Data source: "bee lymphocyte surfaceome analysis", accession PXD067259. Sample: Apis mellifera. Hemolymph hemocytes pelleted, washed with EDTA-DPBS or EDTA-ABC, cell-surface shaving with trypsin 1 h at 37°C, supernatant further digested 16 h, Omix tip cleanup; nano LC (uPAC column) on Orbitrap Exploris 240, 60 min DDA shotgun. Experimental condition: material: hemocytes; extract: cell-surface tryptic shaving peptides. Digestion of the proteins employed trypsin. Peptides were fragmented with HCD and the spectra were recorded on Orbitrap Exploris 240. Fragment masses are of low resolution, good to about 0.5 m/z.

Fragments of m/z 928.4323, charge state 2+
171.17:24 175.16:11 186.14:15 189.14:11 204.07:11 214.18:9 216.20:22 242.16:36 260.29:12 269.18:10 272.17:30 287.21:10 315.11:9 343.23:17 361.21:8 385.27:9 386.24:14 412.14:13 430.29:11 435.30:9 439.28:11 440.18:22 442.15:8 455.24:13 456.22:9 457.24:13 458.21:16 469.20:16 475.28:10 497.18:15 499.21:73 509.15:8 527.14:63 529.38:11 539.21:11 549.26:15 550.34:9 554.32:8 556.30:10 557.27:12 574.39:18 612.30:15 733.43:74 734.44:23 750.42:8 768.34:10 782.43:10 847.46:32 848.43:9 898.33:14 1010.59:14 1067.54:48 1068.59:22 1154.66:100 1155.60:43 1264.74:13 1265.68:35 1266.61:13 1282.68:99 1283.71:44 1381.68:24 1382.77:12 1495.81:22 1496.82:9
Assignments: y1 +R (175.16) | y2 +P (272.17) | y3 +Y (435.30) | y5 +GG (549.26) | y7 +PS (733.43) | y8 +N (847.46) | y9 +Y (1010.59) | y10 +G (1067.54) | y11 +S (1154.66) | y12 +Q (1282.68) | y13 +V (1381.68) | y14 +N (1495.81) | b2 +TS (189.14) | b3 +A (260.29) | b4 +T (361.21) | b5 +N (475.28) | b6 +V (574.39) | b2-H2O (171.17) | b3-H2O (242.16) | b4-H2O (343.23) | b5-H2O (457.24) | b5-NH3 (458.21) | b6-H2O (556.30) | b6-NH3 (557.27) | y7 13C (734.44) | y8 13C (848.43) | y10 13C (1068.59) | y11 13C (1155.60) | y12 13C (1283.71) | y13 13C (1382.77) | y14 13C (1496.82)
Proposed sequence: TSATNVQSGYNPSGGYPR
Assignment confidence: very high
Modified residues: none
Elemental formula: C78H118N24O29
Theoretical neutral mass: 1854.8497 Da
Precursor mass error: +0.2 ppm
Backbone bonds with an ion: 14 of 17